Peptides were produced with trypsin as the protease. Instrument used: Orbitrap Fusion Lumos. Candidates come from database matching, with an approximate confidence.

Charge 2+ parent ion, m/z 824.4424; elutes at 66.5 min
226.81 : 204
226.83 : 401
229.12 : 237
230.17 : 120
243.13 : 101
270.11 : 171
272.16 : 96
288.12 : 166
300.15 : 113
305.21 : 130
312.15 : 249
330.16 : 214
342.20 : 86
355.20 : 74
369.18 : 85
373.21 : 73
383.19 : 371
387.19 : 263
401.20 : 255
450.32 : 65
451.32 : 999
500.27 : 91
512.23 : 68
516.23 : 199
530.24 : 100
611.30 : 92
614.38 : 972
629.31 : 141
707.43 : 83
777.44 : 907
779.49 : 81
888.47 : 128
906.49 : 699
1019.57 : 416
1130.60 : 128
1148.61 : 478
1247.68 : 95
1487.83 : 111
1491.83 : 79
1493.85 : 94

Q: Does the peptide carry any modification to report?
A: Yes, this peptide carries a TMTpro tag on K11.

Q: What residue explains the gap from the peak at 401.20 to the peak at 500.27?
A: Delta = 99.07; match: valine (V) (residue mass 99.07).

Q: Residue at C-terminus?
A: K, lysine.

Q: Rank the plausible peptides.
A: IDTAVELEYYK(tmtpro)
P(correct): 99%

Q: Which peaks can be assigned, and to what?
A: 451.32 y1+, 614.38 y2+, 777.44 y3+, 906.49 y4+, 1148.61 y6+, 1019.57 y5+, 383.19 b4-H2O+, 387.19 int. DTAV, 401.20 b4+, 312.15 b3-H2O+, 229.12 b2+, 330.16 b3+, 270.11 int. DTA-H2O, 288.12 int. DTA, 629.31 b6+, 305.21 cleaved tag, 888.47 y4-H2O+, 1130.60 y6-H2O+, 300.15 int. AVE, 243.13 int. EL, 272.16 int. TAV, 1247.68 y7+, 611.30 b6-H2O+, 500.27 b5+, 342.20 int. VEL, 373.21 a4+

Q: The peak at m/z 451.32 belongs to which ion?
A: The ion y1+ accounts for m/z 451.32: the last residue (K), charge 1+.